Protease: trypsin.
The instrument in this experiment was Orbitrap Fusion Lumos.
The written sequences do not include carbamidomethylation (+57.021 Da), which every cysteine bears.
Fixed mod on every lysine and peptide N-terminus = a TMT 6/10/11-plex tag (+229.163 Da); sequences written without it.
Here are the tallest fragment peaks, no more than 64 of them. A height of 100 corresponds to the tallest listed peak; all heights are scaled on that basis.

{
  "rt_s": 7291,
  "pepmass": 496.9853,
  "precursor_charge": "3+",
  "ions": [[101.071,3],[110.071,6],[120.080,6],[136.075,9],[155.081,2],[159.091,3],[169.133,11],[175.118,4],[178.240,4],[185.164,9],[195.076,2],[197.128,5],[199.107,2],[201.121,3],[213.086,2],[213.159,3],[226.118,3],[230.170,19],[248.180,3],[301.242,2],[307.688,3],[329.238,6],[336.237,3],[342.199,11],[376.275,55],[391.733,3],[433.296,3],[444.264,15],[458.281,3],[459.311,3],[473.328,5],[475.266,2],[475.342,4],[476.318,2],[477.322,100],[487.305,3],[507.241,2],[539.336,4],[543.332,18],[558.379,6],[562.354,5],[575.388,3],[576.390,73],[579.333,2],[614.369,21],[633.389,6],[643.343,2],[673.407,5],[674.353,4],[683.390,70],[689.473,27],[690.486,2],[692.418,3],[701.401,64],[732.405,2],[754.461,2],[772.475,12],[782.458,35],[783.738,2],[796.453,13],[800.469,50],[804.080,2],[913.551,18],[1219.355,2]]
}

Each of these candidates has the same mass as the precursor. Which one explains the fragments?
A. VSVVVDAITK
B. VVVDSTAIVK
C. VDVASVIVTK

C = VDVASVIVTK. Matched b and y ions stand at 3 for A, 3 for B and 11 for C.

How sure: 99%
Ions assigned: 185.164 (internal VI-CO) | 201.121 (internal VT) | 213.159 (internal VI) | 230.170 (intact tag) | 301.242 (a1) | 329.238 (b1) | 336.237 (y4-H2O 2+) | 376.275 (y1) | 444.264 (b2) | 459.311 (y2-H2O) | 477.322 (y2) | 543.332 (b3) | 558.379 (y3-H2O) | 576.390 (y3) | 614.369 (b4) | 673.407 (a5) | 683.390 (b5-H2O) | 689.473 (y4) | 701.401 (b5) | 772.475 (a6) | 782.458 (b6-H2O) | 800.469 (b6) | 913.551 (b7)